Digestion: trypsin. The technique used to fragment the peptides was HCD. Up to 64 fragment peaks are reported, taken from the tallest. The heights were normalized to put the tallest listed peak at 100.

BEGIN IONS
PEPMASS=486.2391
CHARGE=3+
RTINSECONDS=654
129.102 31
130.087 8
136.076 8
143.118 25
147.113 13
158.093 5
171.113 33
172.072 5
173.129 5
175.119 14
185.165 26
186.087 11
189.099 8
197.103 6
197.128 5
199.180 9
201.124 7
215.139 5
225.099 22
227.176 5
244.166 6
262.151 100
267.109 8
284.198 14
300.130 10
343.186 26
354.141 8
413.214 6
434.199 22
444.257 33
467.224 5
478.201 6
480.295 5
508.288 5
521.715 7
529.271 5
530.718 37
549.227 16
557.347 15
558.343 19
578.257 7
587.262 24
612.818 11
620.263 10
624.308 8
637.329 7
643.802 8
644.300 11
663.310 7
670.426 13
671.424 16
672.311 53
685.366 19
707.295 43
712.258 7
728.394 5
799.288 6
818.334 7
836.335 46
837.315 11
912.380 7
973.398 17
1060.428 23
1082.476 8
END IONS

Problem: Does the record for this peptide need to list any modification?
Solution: No modification to report.

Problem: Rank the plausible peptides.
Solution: LGLLSHESADGDSR 99%

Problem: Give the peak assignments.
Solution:
143.118,a2
158.093,y1-NH3
171.113,b2
173.129,internal LS-CO
175.119,y1
197.103,internal SH-CO
199.180,internal LL-CO
201.124,internal LS
225.099,internal SH
227.176,internal LL
262.151,y2
267.109,internal HE
284.198,b3
354.141,internal SHE
434.199,y4
467.224,internal LSHE
478.201,y9-H2O++
521.715,y10-H2O++
530.718,y10++
549.227,y5
578.257,y11-H2O++
587.262,y11++
620.263,y6
643.802,y12++
644.300,y12++ isotope
663.310,y13-H2O++
672.311,y13++
707.295,y7
818.334,y8-H2O
836.335,y8
973.398,y9
1060.428,y10

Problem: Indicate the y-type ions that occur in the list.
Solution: y1, y2, y4, y5, y6, y7, y8, y9, y10, y11, y12 and y13.